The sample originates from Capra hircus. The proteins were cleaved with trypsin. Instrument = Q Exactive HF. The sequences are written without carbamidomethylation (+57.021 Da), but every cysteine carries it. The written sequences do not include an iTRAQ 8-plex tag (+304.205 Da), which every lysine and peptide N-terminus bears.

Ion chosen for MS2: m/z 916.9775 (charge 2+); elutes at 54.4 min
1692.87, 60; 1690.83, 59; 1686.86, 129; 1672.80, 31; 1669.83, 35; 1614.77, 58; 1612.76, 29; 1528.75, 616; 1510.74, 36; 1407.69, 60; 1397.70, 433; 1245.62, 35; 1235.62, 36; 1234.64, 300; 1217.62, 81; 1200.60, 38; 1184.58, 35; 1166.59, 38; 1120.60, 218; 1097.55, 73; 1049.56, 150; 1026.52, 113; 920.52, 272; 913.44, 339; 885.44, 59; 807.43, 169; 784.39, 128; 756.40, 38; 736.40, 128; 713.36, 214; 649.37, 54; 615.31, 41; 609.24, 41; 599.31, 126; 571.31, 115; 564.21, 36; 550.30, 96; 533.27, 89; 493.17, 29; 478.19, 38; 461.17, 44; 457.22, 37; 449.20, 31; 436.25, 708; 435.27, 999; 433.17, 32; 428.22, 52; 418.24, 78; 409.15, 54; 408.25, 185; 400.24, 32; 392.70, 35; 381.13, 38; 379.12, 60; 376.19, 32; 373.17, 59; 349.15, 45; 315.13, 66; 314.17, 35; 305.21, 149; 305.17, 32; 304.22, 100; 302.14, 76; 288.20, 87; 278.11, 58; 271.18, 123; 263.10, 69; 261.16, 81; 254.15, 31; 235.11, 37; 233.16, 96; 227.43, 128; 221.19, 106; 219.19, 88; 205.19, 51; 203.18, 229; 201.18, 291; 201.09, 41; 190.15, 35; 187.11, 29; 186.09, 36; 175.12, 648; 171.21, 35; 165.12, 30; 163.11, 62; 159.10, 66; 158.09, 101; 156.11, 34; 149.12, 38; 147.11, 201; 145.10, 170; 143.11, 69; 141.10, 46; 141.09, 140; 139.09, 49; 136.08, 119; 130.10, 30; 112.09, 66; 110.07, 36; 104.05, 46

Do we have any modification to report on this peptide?
No, none.

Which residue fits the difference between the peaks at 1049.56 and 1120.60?
The distance between the peaks is 71.04, which fits the residue mass of alanine (A), 71.04.

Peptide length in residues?
A total of 13 residues.

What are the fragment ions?
y1 +R 175.12
y2 +L 288.20
y3 +F 435.27
y4 +D 550.30
y5 +V 649.37
y6 +S 736.40
y7 +A 807.43
y8 +L 920.52
y9 +E 1049.56
y10 +A 1120.60
y11 +N 1234.64
y12 +Y 1397.70
b1 +M 436.25
b2 +Y 599.31
b3 +N 713.36
b4 +A 784.39
b5 +E 913.44
b6 +L 1026.52
b7 +A 1097.55
b8 +S 1184.58
y1-NH3 158.09
y2-NH3 271.18
y3-NH3 418.24
y4-NH3 533.27
y11-NH3 1217.62
b8-H2O 1166.59
a1 408.25
a2 571.31
a4 756.40
a5 885.44
internal-NA 186.09
internal-SV 187.11
internal-AE 201.09
internal-FL-CO 233.16
internal-DF-CO 235.11
internal-FL 261.16
internal-DF 263.10
internal-YN 278.11
internal-SVD 302.14
internal-AEL 314.17
internal-NAE 315.13
internal-YNA 349.15
internal-ASVD 373.17
internal-NAEL 428.22
internal-SVDF 449.20
internal-YNAE 478.19
imm. M 104.05
imm. R-NH3 112.09
imm. Y 136.08

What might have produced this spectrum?
MYNAELASVDFLR, probability 99%

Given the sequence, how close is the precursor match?
The m/z calculates to 916.9795, so the error is -2.2 ppm.

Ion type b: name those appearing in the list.
b1, b2, b3, b4, b5, b6, b7 and b8.